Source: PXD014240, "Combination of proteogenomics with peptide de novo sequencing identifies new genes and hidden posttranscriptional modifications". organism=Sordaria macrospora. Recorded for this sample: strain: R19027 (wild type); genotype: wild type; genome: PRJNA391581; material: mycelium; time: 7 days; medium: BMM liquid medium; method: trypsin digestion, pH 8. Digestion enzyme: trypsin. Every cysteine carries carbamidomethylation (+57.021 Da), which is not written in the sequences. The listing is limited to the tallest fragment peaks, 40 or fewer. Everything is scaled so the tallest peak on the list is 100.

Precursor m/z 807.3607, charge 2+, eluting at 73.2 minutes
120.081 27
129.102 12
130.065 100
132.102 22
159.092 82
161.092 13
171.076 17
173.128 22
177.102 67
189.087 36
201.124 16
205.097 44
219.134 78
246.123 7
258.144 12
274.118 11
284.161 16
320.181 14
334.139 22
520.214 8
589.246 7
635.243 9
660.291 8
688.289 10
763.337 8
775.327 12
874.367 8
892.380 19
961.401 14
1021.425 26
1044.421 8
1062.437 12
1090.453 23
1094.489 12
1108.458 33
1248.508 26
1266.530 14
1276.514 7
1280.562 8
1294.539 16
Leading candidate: GFEWDKEESWTSL
Posterior probability: 99%
Mods: none
Calculated monoisotopic mass: 1612.7046 Da
Mass error: +1.4 ppm
Intensity explained: 71%
Bond coverage: 11 of 12
From protein: Uncharacterized protein (SMACR_00711, A0A8S8ZSX0)
Observed mass: 1612.707 Da
Peptide ends: one end was not made by the enzyme
Residues the ladder does not order: G1-F2
Marked peaks:
  120.081 F immonium
  132.102 y1
  159.092 W immonium
  161.092 TS-CO internal
  171.076 TS-H2O internal
  177.102 a2
  189.087 TS internal
  201.124 y2-H2O
  205.097 b2
  219.134 y2
  246.123 SW-CO internal
  258.144 KE internal
  274.118 SW internal
  320.181 y3
  334.139 b3
  520.214 b4
  635.243 b5
  763.337 b6
  874.367 b7-H2O
  892.380 b7
  1021.425 b8
  1090.453 b9-H2O
  1094.489 y9
  1108.458 b9
  1276.514 b10-H2O
  1280.562 y10
  1294.539 b10